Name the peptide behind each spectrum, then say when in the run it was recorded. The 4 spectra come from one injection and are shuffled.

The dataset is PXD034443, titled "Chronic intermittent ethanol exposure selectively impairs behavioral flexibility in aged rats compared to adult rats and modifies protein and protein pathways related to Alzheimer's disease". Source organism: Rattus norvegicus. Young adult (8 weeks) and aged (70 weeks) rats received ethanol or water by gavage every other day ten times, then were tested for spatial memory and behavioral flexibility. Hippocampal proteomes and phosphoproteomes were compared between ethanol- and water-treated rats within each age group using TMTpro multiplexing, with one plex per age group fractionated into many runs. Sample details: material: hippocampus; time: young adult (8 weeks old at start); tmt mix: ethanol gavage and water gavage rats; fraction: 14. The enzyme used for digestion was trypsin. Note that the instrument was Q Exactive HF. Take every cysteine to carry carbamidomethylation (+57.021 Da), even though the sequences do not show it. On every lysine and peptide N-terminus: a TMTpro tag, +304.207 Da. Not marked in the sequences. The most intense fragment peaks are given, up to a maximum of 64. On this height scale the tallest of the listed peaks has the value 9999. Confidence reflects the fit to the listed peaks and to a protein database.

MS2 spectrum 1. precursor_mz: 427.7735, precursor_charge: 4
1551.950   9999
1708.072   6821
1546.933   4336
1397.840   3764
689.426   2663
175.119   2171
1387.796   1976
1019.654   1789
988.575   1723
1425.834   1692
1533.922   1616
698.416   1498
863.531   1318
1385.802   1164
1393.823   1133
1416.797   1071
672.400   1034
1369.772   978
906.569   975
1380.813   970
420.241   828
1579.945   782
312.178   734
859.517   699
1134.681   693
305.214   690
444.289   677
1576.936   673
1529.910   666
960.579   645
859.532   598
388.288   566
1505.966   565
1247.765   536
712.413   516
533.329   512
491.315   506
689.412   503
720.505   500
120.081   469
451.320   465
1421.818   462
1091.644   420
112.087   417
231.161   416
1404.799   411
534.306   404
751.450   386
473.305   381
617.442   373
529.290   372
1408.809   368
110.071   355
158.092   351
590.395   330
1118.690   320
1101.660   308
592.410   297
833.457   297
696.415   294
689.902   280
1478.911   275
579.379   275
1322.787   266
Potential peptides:
1) RLDLGELKR [99%]
Fragment matches:
1551.950   9999 (?)
1708.072   6821 (precursor+)
1546.933   4336 (?)
1397.840   3764 (?)
689.426   2663 (b3+)
175.119   2171 (y1+)
1387.796   1976 (?)
1019.654   1789 (y6+)
988.575   1723 (b6+)
1425.834   1692 (?)
1533.922   1616 (?)
698.416   1498 (?)
863.531   1318 (?)
1385.802   1164 (?)
1393.823   1133 (?)
1416.797   1071 (?)
672.400   1034 (b3-NH3+)
1369.772   978 (?)
906.569   975 (y5+)
1380.813   970 (?)
420.241   828 (?)
1579.945   782 (?)
312.178   734 (?)
859.517   699 (?)
1134.681   693 (y7+)
305.214   690 (tag ion)
444.289   677 (?)
1576.936   673 (?)
1529.910   666 (?)
960.579   645 (a6+)
859.532   598 (b5+)
388.288   566 (?)
1505.966   565 (?)
1247.765   536 (y8+)
712.413   516 (?)
533.329   512 (?)
491.315   506 (?)
689.412   503 (?)
720.505   500 (y3+)
120.081   469 (?)
451.320   465 (?)
1421.818   462 (?)
1091.644   420 (?)
112.087   417 (imm R-NH3)
231.161   416 (b1++)
1404.799   411 (?)
534.306   404 (?)
751.450   386 (?)
473.305   381 (?)
617.442   373 (?)
529.290   372 (?)
1408.809   368 (?)
110.071   355 (?)
158.092   351 (y1-NH3+)
590.395   330 (y2-NH3+)
1118.690   320 (?)
1101.660   308 (b7+)
592.410   297 (?)
833.457   297 (?)
696.415   294 (?)
689.902   280 (?)
1478.911   275 (?)
579.379   275 (?)
1322.787   266 (?)
Elution time: 48.3 minutes

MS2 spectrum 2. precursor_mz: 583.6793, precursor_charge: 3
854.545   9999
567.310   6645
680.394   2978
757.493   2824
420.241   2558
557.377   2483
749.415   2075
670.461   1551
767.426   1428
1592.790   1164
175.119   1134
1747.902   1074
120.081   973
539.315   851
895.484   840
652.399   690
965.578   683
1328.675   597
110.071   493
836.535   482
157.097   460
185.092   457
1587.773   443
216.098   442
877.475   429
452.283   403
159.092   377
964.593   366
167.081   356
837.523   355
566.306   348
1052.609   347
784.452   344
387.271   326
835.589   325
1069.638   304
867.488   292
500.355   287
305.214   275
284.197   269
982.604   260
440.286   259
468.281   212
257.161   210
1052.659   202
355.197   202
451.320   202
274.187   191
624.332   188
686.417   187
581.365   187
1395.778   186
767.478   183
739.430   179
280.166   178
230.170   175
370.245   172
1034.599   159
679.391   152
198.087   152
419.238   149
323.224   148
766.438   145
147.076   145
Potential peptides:
1) DFLSQPSLGLLVR [99%]
Fragment matches:
854.545   9999 (y8+)
567.310   6645 (b2+)
680.394   2978 (b3+)
757.493   2824 (y7+)
420.241   2558 (b1+)
557.377   2483 (y5+)
749.415   2075 (b4-H2O+)
670.461   1551 (y6+)
767.426   1428 (b4+)
1592.790   1164 (?)
175.119   1134 (y1+)
1747.902   1074 (?)
120.081   973 (imm F)
539.315   851 (a2+)
895.484   840 (b5+)
652.399   690 (a3+)
965.578   683 (y9-NH3+)
1328.675   597 (?)
110.071   493 (?)
836.535   482 (y8-H2O+)
157.097   460 (internal PS-CO)
185.092   457 (internal PS)
1587.773   443 (?)
216.098   442 (internal SQ)
877.475   429 (b5-H2O+)
452.283   403 (?)
159.092   377 (?)
964.593   366 (y9-H2O+)
167.081   356 (internal PS-H2O)
837.523   355 (y8-NH3+)
566.306   348 (?)
1052.609   347 (y10-NH3+)
784.452   344 (?)
387.271   326 (y3+)
835.589   325 (?)
1069.638   304 (y10+)
867.488   292 (a5+)
500.355   287 (y4+)
305.214   275 (tag ion)
284.197   269 (internal LGL)
982.604   260 (y9+)
440.286   259 (?)
468.281   212 (internal PSLGL)
257.161   210 (y2-NH3+)
1052.659   202 (?)
355.197   202 (internal PSLG)
451.320   202 (?)
274.187   191 (y2+)
624.332   188 (?)
686.417   187 (?)
581.365   187 (internal PSLGLL)
1395.778   186 (?)
767.478   183 (?)
739.430   179 (a4+)
280.166   178 (?)
230.170   175 (?)
370.245   172 (y3-NH3+)
1034.599   159 (?)
679.391   152 (?)
198.087   152 (internal SQ-H2O)
419.238   149 (?)
323.224   148 (?)
766.438   145 (?)
147.076   145 (?)
Elution time: 92.5 minutes

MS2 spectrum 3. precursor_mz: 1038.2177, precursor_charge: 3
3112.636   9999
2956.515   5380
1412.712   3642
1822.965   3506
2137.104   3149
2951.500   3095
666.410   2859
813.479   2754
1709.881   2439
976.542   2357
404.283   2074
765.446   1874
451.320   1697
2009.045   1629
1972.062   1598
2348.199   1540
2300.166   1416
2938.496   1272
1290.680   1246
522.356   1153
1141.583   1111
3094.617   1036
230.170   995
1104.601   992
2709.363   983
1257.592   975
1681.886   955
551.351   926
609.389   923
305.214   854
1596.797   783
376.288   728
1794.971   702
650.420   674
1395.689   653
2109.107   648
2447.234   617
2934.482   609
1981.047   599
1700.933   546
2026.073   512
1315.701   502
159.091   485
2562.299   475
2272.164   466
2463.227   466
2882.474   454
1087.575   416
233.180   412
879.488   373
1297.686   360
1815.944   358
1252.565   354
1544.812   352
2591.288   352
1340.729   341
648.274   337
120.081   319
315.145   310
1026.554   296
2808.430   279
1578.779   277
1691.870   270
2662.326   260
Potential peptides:
1) VFVDNFDRDPSLIWQYFGSAK [99%]
Fragment matches:
3112.636   9999 (precursor+)
2956.515   5380 (?)
1412.712   3642 (b9+)
1822.965   3506 (b13+)
2137.104   3149 (b15+)
2951.500   3095 (?)
666.410   2859 (y4+)
813.479   2754 (y5+)
1709.881   2439 (b12+)
976.542   2357 (y6+)
404.283   2074 (b1+)
765.446   1874 (b4+)
451.320   1697 (y1+)
2009.045   1629 (b14+)
1972.062   1598 (y14+)
2348.199   1540 (y17+)
2300.166   1416 (b16+)
2938.496   1272 (?)
1290.680   1246 (y8+)
522.356   1153 (y2+)
1141.583   1111 (b7+)
3094.617   1036 (?)
230.170   995 (?)
1104.601   992 (y7+)
2709.363   983 (y20+)
1257.592   975 (?)
1681.886   955 (a12+)
551.351   926 (b2+)
609.389   923 (y3+)
305.214   854 (tag ion)
1596.797   783 (b11+)
376.288   728 (a1+)
1794.971   702 (a13+)
650.420   674 (b3+)
1395.689   653 (b9-NH3+)
2109.107   648 (a15+)
2447.234   617 (b17+)
2934.482   609 (?)
1981.047   599 (a14+)
1700.933   546 (y12+)
2026.073   512 (?)
1315.701   502 (?)
159.091   485 (imm W)
2562.299   475 (y19+)
2272.164   466 (a16+)
2463.227   466 (y18+)
2882.474   454 (?)
1087.575   416 (y7-NH3+)
233.180   412 (?)
879.488   373 (b5+)
1297.686   360 (b8+)
1815.944   358 (y13+)
1252.565   354 (?)
1544.812   352 (?)
2591.288   352 (b19+)
1340.729   341 (?)
648.274   337 (?)
120.081   319 (imm F)
315.145   310 (internal WQ)
1026.554   296 (b6+)
2808.430   279 (?)
1578.779   277 (b11-H2O+)
1691.870   270 (b12-H2O+)
2662.326   260 (b20+)
Elution time: 98.2 minutes

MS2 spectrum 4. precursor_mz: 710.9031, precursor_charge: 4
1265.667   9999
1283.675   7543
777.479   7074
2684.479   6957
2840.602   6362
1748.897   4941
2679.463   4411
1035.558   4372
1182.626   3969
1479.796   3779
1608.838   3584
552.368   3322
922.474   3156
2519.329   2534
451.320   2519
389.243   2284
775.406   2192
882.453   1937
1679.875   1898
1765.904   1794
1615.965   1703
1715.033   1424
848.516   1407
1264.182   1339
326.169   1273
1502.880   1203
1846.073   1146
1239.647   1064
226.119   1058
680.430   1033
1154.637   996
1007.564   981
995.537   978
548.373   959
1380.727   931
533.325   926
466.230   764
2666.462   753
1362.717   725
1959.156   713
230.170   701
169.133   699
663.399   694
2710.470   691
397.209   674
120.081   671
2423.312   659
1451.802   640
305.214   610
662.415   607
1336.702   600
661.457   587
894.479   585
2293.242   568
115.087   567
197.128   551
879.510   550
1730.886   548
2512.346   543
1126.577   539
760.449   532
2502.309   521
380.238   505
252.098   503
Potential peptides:
1) FAHDFLFTPVEASLLAPQTK [99%]
Fragment matches:
1265.667   9999 (b8-H2O+)
1283.675   7543 (b8+)
777.479   7074 (y4+)
2684.479   6957 (?)
2840.602   6362 (precursor+)
1748.897   4941 (b13-H2O+)
2679.463   4411 (?)
1035.558   4372 (b6+)
1182.626   3969 (b7+)
1479.796   3779 (b10+)
1608.838   3584 (b11+)
552.368   3322 (y2+)
922.474   3156 (b5+)
2519.329   2534 (?)
451.320   2519 (y1+)
389.243   2284 (y4++)
775.406   2192 (b4+)
882.453   1937 (?)
1679.875   1898 (b12+)
1765.904   1794 (?)
1615.965   1703 (?)
1715.033   1424 (?)
848.516   1407 (y5+)
1264.182   1339 (?)
326.169   1273 (internal PVE)
1502.880   1203 (?)
1846.073   1146 (?)
1239.647   1064 (?)
226.119   1058 (internal PQ)
680.430   1033 (y3+)
1154.637   996 (a7+)
1007.564   981 (a6+)
995.537   978 (?)
548.373   959 (?)
1380.727   931 (b9+)
533.325   926 (?)
466.230   764 (?)
2666.462   753 (?)
1362.717   725 (b9-H2O+)
1959.156   713 (?)
230.170   701 (?)
169.133   699 (internal PV-CO)
663.399   694 (y3-NH3+)
2710.470   691 (?)
397.209   674 (internal PVEA)
120.081   671 (imm F)
2423.312   659 (?)
1451.802   640 (a10+)
305.214   610 (tag ion)
662.415   607 (y3-H2O+)
1336.702   600 (?)
661.457   587 (?)
894.479   585 (a5+)
2293.242   568 (?)
115.087   567 (?)
197.128   551 (internal PV)
879.510   550 (?)
1730.886   548 (?)
2512.346   543 (?)
1126.577   539 (?)
760.449   532 (y4-NH3+)
2502.309   521 (?)
380.238   505 (y4-H2O++)
252.098   503 (?)
Elution time: 94.6 minutes